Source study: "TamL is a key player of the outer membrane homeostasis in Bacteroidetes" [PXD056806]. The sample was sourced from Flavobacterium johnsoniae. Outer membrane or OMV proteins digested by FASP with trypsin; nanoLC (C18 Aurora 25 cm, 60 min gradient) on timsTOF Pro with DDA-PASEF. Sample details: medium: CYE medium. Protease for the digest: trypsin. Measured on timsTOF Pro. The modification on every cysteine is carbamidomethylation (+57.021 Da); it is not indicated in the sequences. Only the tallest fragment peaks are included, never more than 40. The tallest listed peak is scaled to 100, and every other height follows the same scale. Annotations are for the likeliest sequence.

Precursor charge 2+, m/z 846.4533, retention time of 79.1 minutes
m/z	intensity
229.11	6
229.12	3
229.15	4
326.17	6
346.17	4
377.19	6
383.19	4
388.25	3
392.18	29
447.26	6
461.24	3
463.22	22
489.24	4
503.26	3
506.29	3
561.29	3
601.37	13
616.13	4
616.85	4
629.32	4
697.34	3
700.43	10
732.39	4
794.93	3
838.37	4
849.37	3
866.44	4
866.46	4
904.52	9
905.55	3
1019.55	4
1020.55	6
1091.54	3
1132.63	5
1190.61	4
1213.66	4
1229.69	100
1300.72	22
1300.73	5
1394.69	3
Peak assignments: {"y4": 388.25, "y6 +VN": 601.37, "y7 +V": 700.43, "y9 +GF": 904.52, "y10 +D": 1019.55, "y11 +L": 1132.63, "y12 +P": 1229.69, "y13 +A": 1300.72, "y14 2+ +Y": 732.39, "b2 +DI": 229.11, "b3 +Y": 392.18, "b4 +A": 463.22, "b10": 1091.54, "b11 +V": 1190.61, "internal PLD": 326.17, "internal PLDG": 383.19, "internal PLDGFV": 629.32}
Best hit: DIYAPLDGFVVNAGIK
Assignment confidence: 99%
Runners-up: none in contention
Molecular formula: C79H122N18O23
Theoretical neutral mass: 1690.8930 Da
Precursor error: -0.6 ppm
Explained intensity: 74%
Precursor neutral mass: 1690.892 Da
Residues whose order the peaks leave open: D1-I2, G8-F9, A13-K16